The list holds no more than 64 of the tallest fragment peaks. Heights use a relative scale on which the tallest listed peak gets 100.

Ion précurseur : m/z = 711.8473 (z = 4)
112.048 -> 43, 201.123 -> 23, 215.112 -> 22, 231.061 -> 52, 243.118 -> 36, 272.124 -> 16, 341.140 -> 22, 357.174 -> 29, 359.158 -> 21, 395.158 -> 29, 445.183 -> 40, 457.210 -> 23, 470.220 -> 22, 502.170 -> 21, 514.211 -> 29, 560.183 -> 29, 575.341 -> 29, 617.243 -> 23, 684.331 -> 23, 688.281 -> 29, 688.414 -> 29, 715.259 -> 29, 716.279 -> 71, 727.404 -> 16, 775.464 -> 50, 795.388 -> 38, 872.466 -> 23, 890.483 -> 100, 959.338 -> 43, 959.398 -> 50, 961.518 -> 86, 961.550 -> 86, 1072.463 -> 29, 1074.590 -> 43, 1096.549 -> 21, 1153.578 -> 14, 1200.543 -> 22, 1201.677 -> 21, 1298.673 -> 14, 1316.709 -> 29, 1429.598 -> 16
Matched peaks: 575.341: y(5) | 688.414: y(6) | 775.464: y(7) | 890.483: y(8) | 961.518: y(9) | 1074.590: y(10) | 1316.709: y(12) | 231.061: b(2) | 560.183: b(5) | 716.279: b(7) | 1072.463: b(10) | 1429.598: b(13) | 872.466: y(8)-H2O | 1298.673: y(12)-H2O | 688.281: a(7) | 201.123: internal SL | 272.124: internal DGV | 357.174: internal QDI
Match: N(+0.98)DVDDGVQDIQNDVNQLADSLESVLK, probability 85%; or none of these, probability 15%
Precursor mass error: +10.3 ppm
Bond coverage: 12 of 25
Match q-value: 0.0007
Protein: Uncharacterized protein YgaM (ygaM, P0ADQ9)
Location: 8-33
Residues whose order the peaks leave open: N1-D2, V3-D5, G6-V7, Q8-I10, Q11-D13, N15-Q16, E22-K26

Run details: The biological material was derived from Escherichia coli. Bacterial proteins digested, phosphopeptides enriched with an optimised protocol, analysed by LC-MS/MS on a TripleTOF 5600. Sample conditions: extract: phosphopeptide enrichment. Protease for the digest: trypsin. The mass spectrometer used for acquisition was TripleTOF 5600.